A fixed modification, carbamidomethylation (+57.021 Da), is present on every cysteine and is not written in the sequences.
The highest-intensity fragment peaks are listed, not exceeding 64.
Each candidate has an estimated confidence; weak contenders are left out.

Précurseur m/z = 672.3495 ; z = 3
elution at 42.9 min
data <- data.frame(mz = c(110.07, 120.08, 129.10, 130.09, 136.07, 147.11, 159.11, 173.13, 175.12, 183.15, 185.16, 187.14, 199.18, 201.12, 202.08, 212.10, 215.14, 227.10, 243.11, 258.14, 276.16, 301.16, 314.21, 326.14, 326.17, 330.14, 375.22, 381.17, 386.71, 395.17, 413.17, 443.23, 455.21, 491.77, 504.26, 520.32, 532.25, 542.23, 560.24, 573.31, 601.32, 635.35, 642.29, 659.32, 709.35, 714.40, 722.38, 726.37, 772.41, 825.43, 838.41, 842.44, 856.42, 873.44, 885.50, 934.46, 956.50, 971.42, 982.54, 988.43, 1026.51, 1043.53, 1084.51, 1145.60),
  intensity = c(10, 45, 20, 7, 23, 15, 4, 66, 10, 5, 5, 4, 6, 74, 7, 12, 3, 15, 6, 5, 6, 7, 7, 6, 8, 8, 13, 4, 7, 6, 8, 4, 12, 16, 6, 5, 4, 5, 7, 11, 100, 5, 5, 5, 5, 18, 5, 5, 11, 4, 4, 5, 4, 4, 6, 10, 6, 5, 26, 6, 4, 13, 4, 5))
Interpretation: TVIPNNSFVSNQIPEVEK (near certain)
Molecular formula: C89H143N23O30 | Calculated mass: 2014.0371 Da | Bond coverage: 12 of 17 | Species: Homo sapiens | Neutral mass: 2014.027 Da
Ion assignments: {"147.11": "y1", "276.16": "y2", "375.22": "y3", "504.26": "y4", "601.32": "y5", "301.16": "y5(2+)", "714.40": "y6", "956.50": "y8", "1043.53": "y9", "201.12": "b2", "314.21": "b3", "726.37": "b7", "873.44": "b8", "129.10": "y1-18", "130.09": "y1-17", "258.14": "y2-18", "825.43": "y7-17", "1026.51": "y9-17", "709.35": "b7-17", "856.42": "b8-17", "173.13": "a2", "202.08": "int NS", "212.10": "int PN", "227.10": "int PE", "243.11": "int NQ", "326.14": "int PNN", "326.17": "int PEV", "330.14": "int SNQ", "413.17": "int PNNS", "455.21": "int PEVE", "560.24": "int PNNSF", "120.08": "F immonium"}

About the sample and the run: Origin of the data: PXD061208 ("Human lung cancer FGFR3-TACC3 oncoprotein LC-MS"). Species sampled: Homo sapiens. Conditions of this sample: strain: A549; material: cell lysate immunoprecipitate; genotype: FGFR3 overexpression; extract: anti-FLAG immunoprecipitation. Digestion of the proteins employed trypsin. Fragmentation: HCD; instrument: Orbitrap Exploris 480.